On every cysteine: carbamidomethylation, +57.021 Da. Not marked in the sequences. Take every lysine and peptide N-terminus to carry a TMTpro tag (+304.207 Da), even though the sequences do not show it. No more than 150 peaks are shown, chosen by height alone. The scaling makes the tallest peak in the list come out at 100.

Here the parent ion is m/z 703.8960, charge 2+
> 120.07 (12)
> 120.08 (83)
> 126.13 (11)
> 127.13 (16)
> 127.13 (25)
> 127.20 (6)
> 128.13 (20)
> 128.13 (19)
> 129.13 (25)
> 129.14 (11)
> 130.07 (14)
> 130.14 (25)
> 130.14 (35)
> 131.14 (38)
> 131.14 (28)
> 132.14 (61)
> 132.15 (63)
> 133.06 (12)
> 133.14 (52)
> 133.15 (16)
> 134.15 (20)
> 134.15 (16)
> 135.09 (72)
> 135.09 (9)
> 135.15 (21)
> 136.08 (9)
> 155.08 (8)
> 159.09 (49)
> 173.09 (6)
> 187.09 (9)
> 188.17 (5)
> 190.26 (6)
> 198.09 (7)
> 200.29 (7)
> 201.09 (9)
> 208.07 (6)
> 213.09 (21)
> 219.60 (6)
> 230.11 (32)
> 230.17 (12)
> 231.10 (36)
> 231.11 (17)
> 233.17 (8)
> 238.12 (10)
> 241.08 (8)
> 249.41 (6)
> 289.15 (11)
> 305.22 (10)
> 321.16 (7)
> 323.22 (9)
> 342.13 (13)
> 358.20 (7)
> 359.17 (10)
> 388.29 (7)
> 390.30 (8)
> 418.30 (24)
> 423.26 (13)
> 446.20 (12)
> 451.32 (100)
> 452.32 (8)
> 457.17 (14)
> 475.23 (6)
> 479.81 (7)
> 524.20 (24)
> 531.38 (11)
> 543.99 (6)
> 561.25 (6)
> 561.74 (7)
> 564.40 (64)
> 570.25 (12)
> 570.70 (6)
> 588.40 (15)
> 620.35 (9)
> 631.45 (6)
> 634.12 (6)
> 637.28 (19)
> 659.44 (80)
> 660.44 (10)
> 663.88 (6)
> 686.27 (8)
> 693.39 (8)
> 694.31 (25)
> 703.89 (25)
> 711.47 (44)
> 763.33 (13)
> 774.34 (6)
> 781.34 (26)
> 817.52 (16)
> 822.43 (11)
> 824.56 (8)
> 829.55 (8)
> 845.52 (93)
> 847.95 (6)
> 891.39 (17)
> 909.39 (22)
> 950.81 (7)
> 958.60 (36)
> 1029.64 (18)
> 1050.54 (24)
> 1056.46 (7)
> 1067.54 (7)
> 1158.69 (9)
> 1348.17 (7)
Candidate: ILGAWLAEET, firm, 99%
Modifications: only the fixed ones; Precursor error: -0.2 ppm; Share of listed intensity explained: 47%; Bond coverage: 9 of 9; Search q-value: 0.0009; Taxon: Mus musculus; Neutral mass: 1405.777 Da; Order taken from the database: none
Identified fragments:
ion	m/z
y1	120.07
b1	418.30
b2	531.38
b3	588.40
b4	659.44
b5	845.52
b6	958.60
b7	1029.64
b8	1158.69
y2-18	231.10
a1	390.30
a4	631.45
a5	817.52
imm W	159.09
cleaved tag	305.22
reporter ion	126.13
reporter ion	127.13
reporter ion	127.13
reporter ion	128.13
reporter ion	128.13
reporter ion	129.13
reporter ion	129.14
reporter ion	130.14
reporter ion	130.14
reporter ion	131.14
reporter ion	131.14
reporter ion	132.14
reporter ion	132.15
reporter ion	133.14
reporter ion	133.15
reporter ion	134.15
reporter ion	134.15
reporter ion	135.15
b4 M+1	660.44

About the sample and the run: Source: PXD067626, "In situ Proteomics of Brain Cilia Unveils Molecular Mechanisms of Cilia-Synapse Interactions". Taxonomy: Mus musculus. Proteolysis was carried out with trypsin. Frag. method: HCD.